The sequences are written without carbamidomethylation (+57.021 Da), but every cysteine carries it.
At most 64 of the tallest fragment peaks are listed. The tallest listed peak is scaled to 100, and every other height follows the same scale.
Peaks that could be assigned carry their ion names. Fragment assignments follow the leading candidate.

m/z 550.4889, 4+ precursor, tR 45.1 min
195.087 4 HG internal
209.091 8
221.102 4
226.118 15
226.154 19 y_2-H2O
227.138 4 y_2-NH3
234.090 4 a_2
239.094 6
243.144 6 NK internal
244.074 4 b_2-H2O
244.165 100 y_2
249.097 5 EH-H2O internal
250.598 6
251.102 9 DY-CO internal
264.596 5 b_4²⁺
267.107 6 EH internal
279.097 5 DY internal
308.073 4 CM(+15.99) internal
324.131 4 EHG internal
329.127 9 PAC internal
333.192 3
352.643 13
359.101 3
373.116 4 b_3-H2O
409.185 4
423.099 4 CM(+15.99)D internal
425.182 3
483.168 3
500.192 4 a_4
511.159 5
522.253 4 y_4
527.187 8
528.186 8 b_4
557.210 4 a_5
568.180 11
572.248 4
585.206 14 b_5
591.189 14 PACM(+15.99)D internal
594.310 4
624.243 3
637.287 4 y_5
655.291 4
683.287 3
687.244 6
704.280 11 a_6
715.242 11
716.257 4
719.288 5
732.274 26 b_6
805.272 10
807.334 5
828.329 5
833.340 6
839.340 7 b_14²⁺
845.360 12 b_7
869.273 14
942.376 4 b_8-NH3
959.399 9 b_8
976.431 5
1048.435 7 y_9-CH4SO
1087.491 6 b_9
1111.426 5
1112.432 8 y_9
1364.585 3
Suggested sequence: CTEHGFINKPACM(+15.99)DYDPK (very strong, 99%)
Precursor mass error: +1.5 ppm
Bond coverage: 9 of 17
Protein: LLGL (MEDL_1869, A0A8S3PRL2)
Protein positions: 235-252
Neutral mass: 2197.926 Da
Residues the ladder does not order: C1-H4, P10-M13, Y15-D16, P17-K18

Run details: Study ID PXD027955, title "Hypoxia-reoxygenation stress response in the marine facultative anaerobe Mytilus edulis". Sample source (organism): Mytilus edulis. Sample conditions: material: digestive gland mitochondria; extract: phosphoprotein enrichment; treatment: normoxic control. Cleaved with trypsin. Source instrument: Q Exactive.